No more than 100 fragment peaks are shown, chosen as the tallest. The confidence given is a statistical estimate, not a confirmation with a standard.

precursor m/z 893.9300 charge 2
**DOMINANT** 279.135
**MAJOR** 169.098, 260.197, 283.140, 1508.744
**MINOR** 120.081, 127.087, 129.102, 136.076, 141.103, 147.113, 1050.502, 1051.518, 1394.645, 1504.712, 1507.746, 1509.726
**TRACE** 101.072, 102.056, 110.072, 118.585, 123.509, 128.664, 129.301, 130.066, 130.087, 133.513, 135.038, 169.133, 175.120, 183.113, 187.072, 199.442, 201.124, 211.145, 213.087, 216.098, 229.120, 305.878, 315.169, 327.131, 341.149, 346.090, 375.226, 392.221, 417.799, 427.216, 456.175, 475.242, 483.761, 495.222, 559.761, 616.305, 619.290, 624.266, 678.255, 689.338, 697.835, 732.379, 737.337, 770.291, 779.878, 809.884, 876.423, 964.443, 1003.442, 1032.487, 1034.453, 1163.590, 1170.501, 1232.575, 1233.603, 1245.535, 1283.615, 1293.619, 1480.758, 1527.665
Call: PANPDEIGNFIDEN[+0.9840]LK (confidence 0.99)
Modifications: deamidation on N14 | Calculated mass: 1785.8421 Da | Protein: Cadherin-1 (CDH1, P12830) | Protein's organism: Homo sapiens | Observed mass: 1785.845 Da | Residues the ladder does not order: P1-A2, P4-D5, G8-F10
Identified fragments: 147.113 y1+; 260.197 y2+; 375.226 y3+; 619.290 y5+; 732.379 y6+; 1050.502 y9+; 1163.590 y10+; 1504.712 y13+; 809.884 y14++; 169.098 b2+; 283.140 b3+; 495.222 b5+; 624.266 b6+; 737.337 b7+; 1283.615 b12+; 1527.665 b14+; 129.102 y1-H2O+; 130.087 y1-NH3+; 1032.487 y9-H2O+; 1394.645 b13-H2O+; 141.103 a2+; 201.124 ID-CO internal; 213.087 PD internal; 229.120 ID internal; 327.131 NPD internal; 456.175 NPDE internal; 102.056 imm. E; 120.081 imm. F

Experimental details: Sample source (organism): Homo sapiens. Recorded for this sample: material: cell line. Digestion protease: trypsin. Peptides were fragmented with HCD.